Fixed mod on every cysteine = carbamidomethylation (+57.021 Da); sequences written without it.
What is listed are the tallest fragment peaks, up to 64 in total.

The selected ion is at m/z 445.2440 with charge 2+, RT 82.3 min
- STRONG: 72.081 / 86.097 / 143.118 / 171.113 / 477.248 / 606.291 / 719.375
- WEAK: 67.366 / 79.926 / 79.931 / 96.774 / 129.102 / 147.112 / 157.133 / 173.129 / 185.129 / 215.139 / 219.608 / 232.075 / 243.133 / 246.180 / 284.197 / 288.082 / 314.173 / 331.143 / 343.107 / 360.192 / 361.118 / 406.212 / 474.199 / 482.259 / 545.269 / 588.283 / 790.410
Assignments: y1 = 147.112; y2 = 246.180; y3 = 406.212; y4 = 477.248; y5 = 606.291; y6 = 719.375; y6 2+ = 360.192; y7 = 790.410; b2 = 171.113; b3 = 284.197; y1-H2O = 129.102; y5-H2O = 588.283; a2 = 143.118; int AL-CO = 157.133; int AL = 185.129; int LE-CO = 215.139; int AC = 232.075; int LE = 243.133; int ALE = 314.173; int ACV = 331.143; int EAC-H2O = 343.107; int EAC = 361.118; int LEAC = 474.199; immonium V = 72.081; immonium L/I = 86.097
Top candidate: VALEACVK
Confidence: confident
Formula: C38H68N10O12S
Error: -0.5 ppm
Bond coverage: 7 of 7
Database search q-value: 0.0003
Observed mass: 888.473 Da
Order taken from the database: none

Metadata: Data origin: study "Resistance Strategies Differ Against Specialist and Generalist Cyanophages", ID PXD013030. The digest was prepared with trypsin. Peptides were fragmented with HCD and the spectra were recorded on Q Exactive.